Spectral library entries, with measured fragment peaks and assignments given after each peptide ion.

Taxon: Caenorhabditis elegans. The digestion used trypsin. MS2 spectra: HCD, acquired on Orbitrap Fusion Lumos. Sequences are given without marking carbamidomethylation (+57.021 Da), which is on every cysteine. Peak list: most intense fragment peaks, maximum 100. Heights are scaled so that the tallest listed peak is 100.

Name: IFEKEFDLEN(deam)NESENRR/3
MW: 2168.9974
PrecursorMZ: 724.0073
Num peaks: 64
113.06 4
119.37 5
120.08 26 immonium F
129.09 5
129.10 36
166.11 7 y2++
175.12 14 y1
178.24 11
222.12 7
223.14 10 y3++
231.49 9
233.17 65 a2
240.14 27 int(EK-H2O)
249.13 12 int(FE-CO)
258.15 13 int(EK)
261.16 34 b2
266.73 7
277.12 12 int(FE)
298.14 9
320.31 9
324.50 9
331.17 8 y5++
353.73 9
361.14 8
369.18 14
390.21 9 b3
452.72 46 y7++
460.21 9
501.28 10 b4-NH3
510.24 29 y8++
539.91 9
543.43 7
574.75 12 y9++
588.60 9
594.28 30 y14+++
617.31 8
630.80 12
631.30 81 y10++
631.51 10
644.31 11 y5-NH3
680.31 12
686.32 41 y16+++
688.81 16 y11++
689.31 20 y11++ isotope
751.39 13
761.85 11
762.35 79 y12++
817.87 15 y13-H2O++
818.36 23 y13-NH3++
822.41 17
826.38 12
826.87 100 y13++
882.41 16 y14-NH3++
887.39 9 y7-NH3
890.92 93 y14++
894.48 9
904.43 14 y7
946.43 35 y15-H2O++
955.44 70 y15++
955.94 95 y15++ isotope
978.51 14
1020.45 13 y16-NH3++
1028.97 36 y16++
1153.52 10
Match confidence: 99%